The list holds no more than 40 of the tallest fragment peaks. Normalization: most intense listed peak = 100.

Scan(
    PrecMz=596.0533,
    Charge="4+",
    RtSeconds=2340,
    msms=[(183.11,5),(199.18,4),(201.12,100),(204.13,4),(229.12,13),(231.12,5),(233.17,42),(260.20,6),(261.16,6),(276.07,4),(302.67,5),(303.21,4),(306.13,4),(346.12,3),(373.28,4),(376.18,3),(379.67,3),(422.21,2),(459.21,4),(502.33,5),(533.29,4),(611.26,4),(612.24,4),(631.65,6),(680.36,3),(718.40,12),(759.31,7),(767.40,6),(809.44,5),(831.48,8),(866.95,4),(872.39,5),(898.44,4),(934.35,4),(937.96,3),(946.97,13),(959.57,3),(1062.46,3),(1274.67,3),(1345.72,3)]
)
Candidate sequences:
1. DIFIC[+57.0215]DGSKAEADKITDELLK, probability 0.99
Calculated monoisotopic mass: 2380.1832 Da; Intensity explained: 75%; Backbone bonds with an ion: 13 of 20; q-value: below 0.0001
Peak identities: 201.12 a2 | 233.17 internal IF-CO | 229.12 b2 | 946.97 y17^2 | 718.40 y6 | 831.48 y7 | 261.16 internal IF | 260.20 y2 | 631.65 y17^3 | 809.44 y15^2 | 502.33 y4 | 459.21 internal ITDE | 866.95 y16^2 | 373.28 y3 | 276.07 internal C[+57.0215]D | 376.18 b3 | 937.96 y17-H2O^2 | 1345.72 y12 | 1274.67 y11 | 346.12 internal TDE | 959.57 y8

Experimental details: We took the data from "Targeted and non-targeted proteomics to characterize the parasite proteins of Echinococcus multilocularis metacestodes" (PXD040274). Taxon: Echinococcus multilocularis. Sample conditions: material: metacestode vesicle tissue; method: nanoLC C18, Q Exactive, data-dependent label-free. Protein digestion was performed with trypsin. MS2 fragmentation method: HCD.